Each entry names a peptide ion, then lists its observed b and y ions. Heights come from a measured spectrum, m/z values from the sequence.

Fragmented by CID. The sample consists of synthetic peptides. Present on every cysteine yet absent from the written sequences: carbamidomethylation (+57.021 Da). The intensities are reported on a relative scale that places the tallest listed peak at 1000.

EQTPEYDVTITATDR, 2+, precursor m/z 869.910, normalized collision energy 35
258.108 (16) b2+
290.146 (30) y2+
359.156 (65) b3+
389.209 (5) y7++
391.194 (131) y3+
456.209 (3) b4+
462.231 (173) y4+
496.256 (5) y9++
563.278 (1000) y5+
585.251 (17) b5+
642.309 (5) y11++
676.362 (166) y6+
748.315 (33) b6+
777.410 (399) y7+
805.389 (20) y14++
863.342 (19) b7+
876.479 (112) y8+
962.410 (38) b8+
991.505 (241) y9+
1063.458 (22) b9+
1154.569 (96) y10+
1176.542 (73) b10+
1277.590 (16) b11+
1283.611 (13) y11+
1348.627 (8) b12+
1380.664 (200) y12+
1449.674 (5) b13+
1481.712 (31) y13+

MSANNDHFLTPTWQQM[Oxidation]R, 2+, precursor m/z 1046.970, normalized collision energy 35
322.154 (5) y2+
404.160 (9) b4+
450.213 (21) y3+
459.182 (1) b8++
518.203 (12) b5+
532.253 (4) y8++
566.248 (3) b10++
578.271 (49) y4+
614.774 (8) b11++
633.230 (49) b6+
662.329 (12) y10++
665.298 (3) b12++
730.859 (52) y11++
758.338 (11) b13++
764.351 (59) y5+
770.289 (172) b7+
788.372 (18) y12++
822.367 (4) b14++
845.394 (19) y13++
865.398 (31) y6+
886.396 (10) b15++
902.415 (35) y14++
917.357 (290) b8+
937.934 (103) y15++
959.914 (7) b16++
962.451 (1000) y7+
981.450 (60) y16++
1030.441 (480) b9+
1063.499 (341) y8+
1131.489 (545) b10+
1176.583 (293) y9+
1228.542 (6) b11+
1323.651 (235) y10+
1329.589 (30) b12+
1460.710 (175) y11+
1515.669 (51) b13+
1575.737 (22) y12+
1643.727 (35) b14+
1689.780 (8) y13+
1771.786 (19) b15+
1803.823 (1) y14+
1874.860 (1) y15+
1918.821 (21) b16+

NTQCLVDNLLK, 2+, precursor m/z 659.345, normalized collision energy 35
216.098 (60) b2+
260.197 (84) y2+
301.679 (4) y5++
344.156 (93) b3+
351.213 (6) y6++
373.281 (76) y3+
487.324 (284) y4+
504.187 (129) b4+
551.800 (506) y9++
602.324 (1000) y10++
602.351 (1000) y5+
617.271 (186) b5+
701.419 (457) y6+
716.340 (201) b6+
814.503 (332) y7+
831.367 (126) b7+
945.409 (39) b8+
974.534 (745) y8+
1058.494 (110) b9+
1102.593 (327) y9+
1171.578 (256) b10+
1203.640 (4) y10+

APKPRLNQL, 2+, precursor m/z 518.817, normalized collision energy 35
169.097 (49) b2+
260.160 (17) y2+
297.192 (113) b3+
322.198 (2) y5++
332.219 (4) b6++
374.203 (16) y3+
389.240 (34) b7++
394.245 (9) b4+
434.772 (1000) y7++
453.269 (490) b8++
483.298 (500) y8++
487.287 (49) y4+
550.346 (16) b5+
643.389 (16) y5+
663.430 (33) b6+
740.441 (874) y6+
777.473 (53) b7+
868.536 (167) y7+
905.532 (13) b8+
965.589 (10) y8+